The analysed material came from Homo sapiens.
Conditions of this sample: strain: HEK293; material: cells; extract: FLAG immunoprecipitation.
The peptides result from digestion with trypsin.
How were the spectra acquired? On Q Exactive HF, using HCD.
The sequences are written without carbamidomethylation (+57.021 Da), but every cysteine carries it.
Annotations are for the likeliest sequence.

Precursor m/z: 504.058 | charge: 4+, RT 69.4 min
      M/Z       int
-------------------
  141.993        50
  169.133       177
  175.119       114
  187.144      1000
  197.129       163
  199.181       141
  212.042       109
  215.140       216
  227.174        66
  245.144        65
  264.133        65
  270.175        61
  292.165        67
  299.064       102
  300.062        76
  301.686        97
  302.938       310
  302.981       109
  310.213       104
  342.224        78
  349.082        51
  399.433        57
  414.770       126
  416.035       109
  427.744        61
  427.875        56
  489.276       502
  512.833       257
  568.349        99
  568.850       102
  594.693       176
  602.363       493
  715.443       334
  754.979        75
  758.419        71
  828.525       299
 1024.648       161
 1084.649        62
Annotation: 175.119 (y_1), 489.276 (y_4), 245.144 (y_4^2), 602.363 (y_5), 301.686 (y_5^2), 715.443 (y_6), 828.525 (y_7), 414.770 (y_7^2), 1024.648 (y_9), 512.833 (y_9^2), 342.224 (y_9^3), 215.140 (b_2), 568.349 (y_10-H2O^2), 197.129 (b_2-H2O), 187.144 (a_2), 199.181 (internal LL-CO), 227.174 (internal LL), 292.165 (internal YK), 310.213 (internal PVL), 568.850 (y_10-H2O^2 M+1)
Possible sequences:
* TLQYKLLEPVLLLGKER [90%]
Molecular formula: C94H161N23O25
Calculated monoisotopic mass: 2012.2034 Da
Matched intensity: 72%
Cleavages seen: 7 of 16
Neutral mass: 2012.203 Da
Order not shown by the fragments: T1-L2, Q3-E8, P9-V10, G14-E16